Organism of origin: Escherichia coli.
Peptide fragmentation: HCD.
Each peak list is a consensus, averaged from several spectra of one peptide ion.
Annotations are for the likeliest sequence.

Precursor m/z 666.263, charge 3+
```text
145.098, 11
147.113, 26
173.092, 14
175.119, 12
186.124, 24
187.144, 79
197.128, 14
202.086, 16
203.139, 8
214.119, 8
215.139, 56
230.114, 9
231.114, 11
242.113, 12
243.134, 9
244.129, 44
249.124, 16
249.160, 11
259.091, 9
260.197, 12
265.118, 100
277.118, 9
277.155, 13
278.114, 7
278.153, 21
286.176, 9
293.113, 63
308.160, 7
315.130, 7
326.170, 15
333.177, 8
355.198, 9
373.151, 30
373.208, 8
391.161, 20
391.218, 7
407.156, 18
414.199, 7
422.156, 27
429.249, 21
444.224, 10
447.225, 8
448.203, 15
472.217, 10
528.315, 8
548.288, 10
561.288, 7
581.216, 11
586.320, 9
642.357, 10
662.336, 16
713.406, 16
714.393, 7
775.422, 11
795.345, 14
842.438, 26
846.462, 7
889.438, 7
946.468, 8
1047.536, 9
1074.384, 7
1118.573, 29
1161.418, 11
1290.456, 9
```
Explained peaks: 147.113 -> y1+, 265.118 -> a2+, 278.153 -> y2+, 286.176 -> int. ITA, 293.113 -> b2+, 373.208 -> int. ITAS, 422.156 -> b3+, 548.288 -> y5+, 795.345 -> y7+, 1290.456 -> y9+
Candidates:
1. YEEITASC[+305.0682]SC[+57.0215]GNVMK (prob. 0.99)
Molecular formula: C78H125N21O32S4 | Calculated mass: 1995.7682 Da | Explained intensity: 26% | Cleavages seen: 7 of 14 | Protein match: Large ribosomal subunit protein bL31 (rpmE, P0A7M9) | Location: 9-23 | Species: Escherichia coli | Order not fixed by the main ion series: Y1-E2, I4-A6, S7-C8, S9-C10, G11-V13